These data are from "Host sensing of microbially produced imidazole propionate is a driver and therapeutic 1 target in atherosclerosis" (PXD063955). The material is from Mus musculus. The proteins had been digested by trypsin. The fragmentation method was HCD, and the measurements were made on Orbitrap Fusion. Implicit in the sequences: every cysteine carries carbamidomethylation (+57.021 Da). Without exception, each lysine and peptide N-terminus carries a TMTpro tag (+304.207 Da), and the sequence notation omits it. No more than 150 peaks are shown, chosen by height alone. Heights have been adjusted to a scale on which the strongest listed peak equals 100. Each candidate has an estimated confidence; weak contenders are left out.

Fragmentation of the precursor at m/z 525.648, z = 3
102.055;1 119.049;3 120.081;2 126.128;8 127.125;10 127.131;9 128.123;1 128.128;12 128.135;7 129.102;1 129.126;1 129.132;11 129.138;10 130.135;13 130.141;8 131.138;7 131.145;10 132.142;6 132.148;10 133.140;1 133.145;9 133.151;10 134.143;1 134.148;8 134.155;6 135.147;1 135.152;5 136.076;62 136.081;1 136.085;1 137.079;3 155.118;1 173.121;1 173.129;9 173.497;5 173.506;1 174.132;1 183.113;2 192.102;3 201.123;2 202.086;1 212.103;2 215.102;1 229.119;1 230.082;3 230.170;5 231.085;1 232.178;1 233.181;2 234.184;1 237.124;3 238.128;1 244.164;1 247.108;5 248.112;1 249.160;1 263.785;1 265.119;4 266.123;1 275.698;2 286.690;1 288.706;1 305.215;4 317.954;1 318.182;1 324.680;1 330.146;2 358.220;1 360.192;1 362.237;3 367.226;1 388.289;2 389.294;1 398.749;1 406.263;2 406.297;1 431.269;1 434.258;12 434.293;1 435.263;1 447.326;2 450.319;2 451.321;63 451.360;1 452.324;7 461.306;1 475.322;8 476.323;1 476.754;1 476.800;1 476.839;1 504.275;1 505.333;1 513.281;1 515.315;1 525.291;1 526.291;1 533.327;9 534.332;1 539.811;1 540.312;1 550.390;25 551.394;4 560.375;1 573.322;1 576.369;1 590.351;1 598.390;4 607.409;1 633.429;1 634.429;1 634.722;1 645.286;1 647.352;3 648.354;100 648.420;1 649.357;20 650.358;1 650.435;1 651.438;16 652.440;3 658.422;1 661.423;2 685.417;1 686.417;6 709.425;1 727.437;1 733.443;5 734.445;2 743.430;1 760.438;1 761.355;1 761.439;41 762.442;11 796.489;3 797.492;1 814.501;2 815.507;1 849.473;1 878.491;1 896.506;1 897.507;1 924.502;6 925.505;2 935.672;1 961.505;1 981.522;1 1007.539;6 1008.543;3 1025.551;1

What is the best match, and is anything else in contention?
EVDIYTVK
ID confidence: secure

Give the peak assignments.
648.354	b3
451.321	y1
136.076	imm. Y
761.439	b4
550.390	y2
649.357	b3 M+1
651.438	y3
130.135	tag reporter
434.258	b1
128.128	tag reporter
762.442	b4 M+1
129.132	tag reporter
133.151	tag reporter
129.138	tag reporter
132.148	tag reporter
131.145	tag reporter
127.125	tag reporter
133.145	tag reporter
533.327	b2
127.131	tag reporter
173.129	internal-TV-CO
134.148	tag reporter
126.128	tag reporter
130.141	tag reporter
131.138	tag reporter
128.135	tag reporter
452.324	y1 M+1
1007.539	b6-H2O
132.142	tag reporter
924.502	b5
134.155	tag reporter
135.152	tag reporter
733.443	a4
247.108	internal-YT-H2O
305.215	tag ion
551.394	y2 M+1
265.119	internal-YT
652.440	y3 M+1
237.124	internal-YT-CO
137.079	imm. Y M+1
1008.543	b6-H2O M+1
796.489	y4-H2O
814.501	y4
734.445	a4 M+1
201.123	internal-TV
183.113	internal-TV-H2O
925.505	b5 M+1
406.263	a1
275.698	y2(2+)
896.506	a5
505.333	a2
534.332	b2 M+1
398.749	y4-H2O(2+)
215.102	internal-VD
435.263	b1 M+1
633.429	y3-H2O
815.507	y4 M+1
897.507	a5 M+1
128.123	tag reporter
515.315	b2-H2O
797.492	y4-H2O M+1
1025.551	b6
248.112	internal-YT-H2O M+1
434.293	y1-NH3
650.358	b3 M+2
266.123	internal-YT M+1
174.132	internal-TV-CO M+1
743.430	b4-H2O
238.128	internal-YT-CO M+1
634.429	y3-H2O M+1
133.140	tag reporter
229.119	internal-DI
129.126	tag reporter
102.055	imm. E
134.143	tag reporter
135.147	tag reporter